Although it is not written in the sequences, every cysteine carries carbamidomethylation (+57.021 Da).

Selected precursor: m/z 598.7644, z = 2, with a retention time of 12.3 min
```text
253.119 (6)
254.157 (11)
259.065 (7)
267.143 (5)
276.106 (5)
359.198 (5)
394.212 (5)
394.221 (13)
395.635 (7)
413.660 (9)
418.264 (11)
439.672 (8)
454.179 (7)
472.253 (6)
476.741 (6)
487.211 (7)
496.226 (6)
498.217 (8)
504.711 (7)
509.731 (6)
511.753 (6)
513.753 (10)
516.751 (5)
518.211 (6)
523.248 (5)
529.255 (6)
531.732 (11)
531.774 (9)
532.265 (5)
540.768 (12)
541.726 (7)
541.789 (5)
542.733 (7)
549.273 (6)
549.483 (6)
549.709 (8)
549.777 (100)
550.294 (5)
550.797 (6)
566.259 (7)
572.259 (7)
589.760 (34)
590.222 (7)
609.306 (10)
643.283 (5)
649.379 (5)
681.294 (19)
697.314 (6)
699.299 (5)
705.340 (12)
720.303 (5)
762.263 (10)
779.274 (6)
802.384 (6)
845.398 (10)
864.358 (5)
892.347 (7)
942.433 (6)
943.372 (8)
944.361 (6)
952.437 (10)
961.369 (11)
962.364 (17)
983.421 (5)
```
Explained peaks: y4 418.264 | y7 +GDD 705.340 | y9 +AS[Phospho] 943.372 | b2 +RP 254.157 | b7 779.274 | b8 +L 892.347 | y9-H3PO4 845.398 | b4-H3PO4 394.221 | b6-H3PO4 566.259 | b7-H3PO4 681.294 | b9-H2O 961.369 | b9-NH3 962.364 | b10-H3PO4 952.437 | a8 864.358 | p-H3PO4^2 549.777 | p-H2O^2 589.760
Matches:
1) RPAS[Phospho]GDDLSAK: 0.99
Modified residues: phosphorylation on S4 | Theoretical neutral mass: 1195.5234 Da | Mass error: -7.7 ppm | Intensity explained: 47% | Cleavages seen: 4 of 10 | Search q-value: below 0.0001 | Protein match: DCN1-like protein 4 (DCUN1D4, Q92564) | Position in protein: 68-78 | Order not shown by the fragments: R1-P2, A3-S4, G5-D7, S9-K11

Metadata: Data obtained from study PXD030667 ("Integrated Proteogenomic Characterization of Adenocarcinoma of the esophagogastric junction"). The sample derives from Homo sapiens. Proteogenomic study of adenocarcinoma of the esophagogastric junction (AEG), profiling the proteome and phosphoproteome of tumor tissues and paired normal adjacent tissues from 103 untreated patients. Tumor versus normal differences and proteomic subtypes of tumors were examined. Protease: trypsin. Mass spectrometer used: autoflex.